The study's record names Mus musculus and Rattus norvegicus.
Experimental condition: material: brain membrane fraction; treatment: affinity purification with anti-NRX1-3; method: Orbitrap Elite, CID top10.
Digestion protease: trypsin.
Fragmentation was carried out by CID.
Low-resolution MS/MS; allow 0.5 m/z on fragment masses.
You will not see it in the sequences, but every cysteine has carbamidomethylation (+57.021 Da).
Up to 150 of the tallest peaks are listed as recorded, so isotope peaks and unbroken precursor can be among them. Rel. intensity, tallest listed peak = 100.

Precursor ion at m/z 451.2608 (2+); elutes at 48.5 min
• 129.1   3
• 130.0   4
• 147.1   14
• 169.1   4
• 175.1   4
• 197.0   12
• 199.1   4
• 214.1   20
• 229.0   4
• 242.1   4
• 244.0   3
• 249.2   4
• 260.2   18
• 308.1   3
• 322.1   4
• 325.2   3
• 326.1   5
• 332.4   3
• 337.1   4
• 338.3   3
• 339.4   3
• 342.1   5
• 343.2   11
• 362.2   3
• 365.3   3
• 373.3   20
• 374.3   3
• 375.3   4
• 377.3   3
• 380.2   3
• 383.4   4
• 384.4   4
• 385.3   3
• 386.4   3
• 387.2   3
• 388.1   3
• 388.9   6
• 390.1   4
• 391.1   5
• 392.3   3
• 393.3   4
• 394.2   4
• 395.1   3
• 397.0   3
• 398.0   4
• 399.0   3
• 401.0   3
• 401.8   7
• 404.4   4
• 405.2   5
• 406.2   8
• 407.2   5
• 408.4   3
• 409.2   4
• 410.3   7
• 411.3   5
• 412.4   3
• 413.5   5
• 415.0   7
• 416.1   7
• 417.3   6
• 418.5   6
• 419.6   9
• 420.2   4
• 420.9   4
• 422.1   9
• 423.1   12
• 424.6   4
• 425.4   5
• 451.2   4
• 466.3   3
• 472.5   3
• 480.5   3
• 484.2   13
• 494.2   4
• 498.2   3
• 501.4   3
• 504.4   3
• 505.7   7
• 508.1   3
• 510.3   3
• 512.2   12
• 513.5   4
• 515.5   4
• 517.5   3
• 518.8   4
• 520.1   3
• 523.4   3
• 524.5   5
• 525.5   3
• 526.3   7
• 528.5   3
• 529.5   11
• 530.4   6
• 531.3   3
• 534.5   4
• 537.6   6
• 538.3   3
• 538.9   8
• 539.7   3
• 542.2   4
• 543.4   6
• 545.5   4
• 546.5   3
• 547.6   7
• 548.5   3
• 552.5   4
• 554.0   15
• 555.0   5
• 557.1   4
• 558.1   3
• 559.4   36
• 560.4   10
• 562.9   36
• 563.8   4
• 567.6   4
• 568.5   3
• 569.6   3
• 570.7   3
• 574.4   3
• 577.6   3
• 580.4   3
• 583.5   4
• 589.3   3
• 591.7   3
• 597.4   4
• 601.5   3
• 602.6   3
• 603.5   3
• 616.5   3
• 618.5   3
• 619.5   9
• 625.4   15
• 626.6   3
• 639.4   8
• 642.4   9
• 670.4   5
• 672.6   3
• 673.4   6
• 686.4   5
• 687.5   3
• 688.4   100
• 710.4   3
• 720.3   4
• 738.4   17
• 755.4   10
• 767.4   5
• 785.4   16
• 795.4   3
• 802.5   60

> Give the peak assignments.
147.1: y1
260.2: y2
373.3: y3
559.4: y4
688.4: y5
802.5: y6
214.1: b2
343.2: b3
642.4: b5
755.4: b6
785.4: y6-NH3
197.0: b2-NH3
512.2: b4-NH3
625.4: b5-NH3
738.4: b6-NH3
374.3: y3 13C
560.4: y4 13C

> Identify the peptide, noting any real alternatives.
- VNEWLLK, firm

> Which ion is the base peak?
The peak at m/z 688.4 comes from y5, that is, the last 5 residues (EWLLK), charge 1+.

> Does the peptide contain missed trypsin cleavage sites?
There are none.